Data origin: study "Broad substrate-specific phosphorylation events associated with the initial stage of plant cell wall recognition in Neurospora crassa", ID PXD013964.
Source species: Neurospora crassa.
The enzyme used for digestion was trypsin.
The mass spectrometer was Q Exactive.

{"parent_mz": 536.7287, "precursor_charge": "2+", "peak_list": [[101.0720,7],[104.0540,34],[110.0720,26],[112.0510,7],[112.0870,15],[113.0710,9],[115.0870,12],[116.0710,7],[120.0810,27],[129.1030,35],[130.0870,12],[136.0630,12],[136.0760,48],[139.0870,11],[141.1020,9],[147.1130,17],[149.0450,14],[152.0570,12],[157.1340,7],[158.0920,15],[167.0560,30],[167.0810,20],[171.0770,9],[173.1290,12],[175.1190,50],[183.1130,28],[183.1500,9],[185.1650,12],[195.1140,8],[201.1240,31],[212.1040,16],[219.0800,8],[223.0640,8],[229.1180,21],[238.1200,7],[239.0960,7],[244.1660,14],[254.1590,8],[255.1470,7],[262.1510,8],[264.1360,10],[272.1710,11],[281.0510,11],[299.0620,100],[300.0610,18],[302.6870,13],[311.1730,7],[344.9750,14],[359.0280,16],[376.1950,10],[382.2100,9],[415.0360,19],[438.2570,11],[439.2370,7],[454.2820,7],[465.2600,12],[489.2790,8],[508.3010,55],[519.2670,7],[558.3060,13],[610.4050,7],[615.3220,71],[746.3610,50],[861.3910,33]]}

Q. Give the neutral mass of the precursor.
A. A neutral mass of 1071.443 Da follows from (m/z − 1.00728) × 2.

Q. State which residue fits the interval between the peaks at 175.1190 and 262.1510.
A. Measured gap 87.0320 versus residue mass 87.0320: a match to serine (S).

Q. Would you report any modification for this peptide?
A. Yes, as follows: phosphorylation on S5.

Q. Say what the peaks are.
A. 175.1190 (y1), 262.1510 (y2), 376.1950 (y3), 489.2790 (y4), 229.1180 (b2), 158.0920 (y1-NH3), 558.3060 (y5-H3PO4), 615.3220 (y6-H3PO4), 746.3610 (y7-H3PO4), 861.3910 (y8-H3PO4), 201.1240 (a2), 104.0540 (immonium M), 112.0870 (immonium R-NH3)

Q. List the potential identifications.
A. LDMGS(ph)LNSR [confident, 99%]